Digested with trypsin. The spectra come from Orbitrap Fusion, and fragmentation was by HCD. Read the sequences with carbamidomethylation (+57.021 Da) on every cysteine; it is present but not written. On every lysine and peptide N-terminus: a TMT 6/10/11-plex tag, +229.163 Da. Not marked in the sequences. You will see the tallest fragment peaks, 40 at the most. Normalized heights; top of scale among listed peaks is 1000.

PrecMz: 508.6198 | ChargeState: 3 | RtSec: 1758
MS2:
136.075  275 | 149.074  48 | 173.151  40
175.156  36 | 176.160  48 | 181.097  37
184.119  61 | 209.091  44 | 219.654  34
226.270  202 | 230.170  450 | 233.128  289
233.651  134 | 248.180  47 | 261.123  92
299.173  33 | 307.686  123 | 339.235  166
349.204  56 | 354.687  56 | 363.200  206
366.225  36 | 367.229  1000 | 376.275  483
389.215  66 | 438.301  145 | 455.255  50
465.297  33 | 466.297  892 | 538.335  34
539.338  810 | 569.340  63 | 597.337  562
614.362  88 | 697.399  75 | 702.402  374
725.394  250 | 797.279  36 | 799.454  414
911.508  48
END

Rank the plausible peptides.
1) HVMQPYYK (prob. 0.99)

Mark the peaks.
- b1, 367.229
- b2, 466.297
- y2, 539.338
- b3, 597.337
- y1, 376.275
- intact tag, 230.170
- y4, 799.454
- y3, 702.402
- PY-CO internal, 233.128
- imm(Y), 136.075
- b4, 725.394
- b4++, 363.200
- a1, 339.235
- a2, 438.301
- b2++, 233.651
- PY internal, 261.123
- a4, 697.399
- a3, 569.340
- b1++, 184.119
- b4-NH3++, 354.687
- b3++, 299.173

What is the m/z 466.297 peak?
The peak at m/z 466.297 is assigned to b2, which represents the first 2 residues (HV), charge 1+.